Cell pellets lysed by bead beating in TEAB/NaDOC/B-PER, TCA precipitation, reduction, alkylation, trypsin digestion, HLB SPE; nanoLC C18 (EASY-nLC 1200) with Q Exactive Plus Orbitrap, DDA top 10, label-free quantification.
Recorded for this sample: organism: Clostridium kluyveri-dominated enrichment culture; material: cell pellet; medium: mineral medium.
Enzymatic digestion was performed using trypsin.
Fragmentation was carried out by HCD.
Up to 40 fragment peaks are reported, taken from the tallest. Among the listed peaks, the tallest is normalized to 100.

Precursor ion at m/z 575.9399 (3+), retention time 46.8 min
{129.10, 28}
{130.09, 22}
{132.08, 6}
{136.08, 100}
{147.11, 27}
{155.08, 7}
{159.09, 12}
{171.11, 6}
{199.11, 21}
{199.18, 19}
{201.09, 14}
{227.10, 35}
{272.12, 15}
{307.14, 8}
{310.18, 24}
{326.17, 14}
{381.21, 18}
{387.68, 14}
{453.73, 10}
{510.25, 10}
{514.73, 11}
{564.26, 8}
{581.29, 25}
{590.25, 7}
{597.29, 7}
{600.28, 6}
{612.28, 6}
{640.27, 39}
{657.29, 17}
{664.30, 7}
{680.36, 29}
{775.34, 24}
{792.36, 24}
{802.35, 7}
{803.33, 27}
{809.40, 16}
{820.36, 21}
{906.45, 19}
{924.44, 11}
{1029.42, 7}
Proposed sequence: QADREGYPEVAEAYK - near certain
Molecular formula: C75H112N20O27 | Explained intensity: 83% | Bonds covered: 10 of 14 | Observed mass: 1724.798 Da | Order not fixed by the main ion series: Q1-E5
Peak assignments: y1-H2O = 129.10; y1-NH3 = 130.09; Y immonium = 136.08; y1 = 147.11; int. VA = 171.11; int. PE-CO = 199.11; int. AE = 201.09; int. PE = 227.10; int. AEA = 272.12; y2 = 310.18; int. PEV = 326.17; y3 = 381.21; y8++ = 453.73; y4 = 510.25; b9-H2O++ = 514.73; y5 = 581.29; int. PEVAEA = 597.29; b5 = 600.28; b6-NH3 = 640.27; b6 = 657.29; b12-H2O++ = 664.30; y6 = 680.36; a7 = 792.36; b7-H2O = 802.35; b7-NH3 = 803.33; y7 = 809.40; b7 = 820.36; y8 = 906.45; b9-NH3 = 1029.42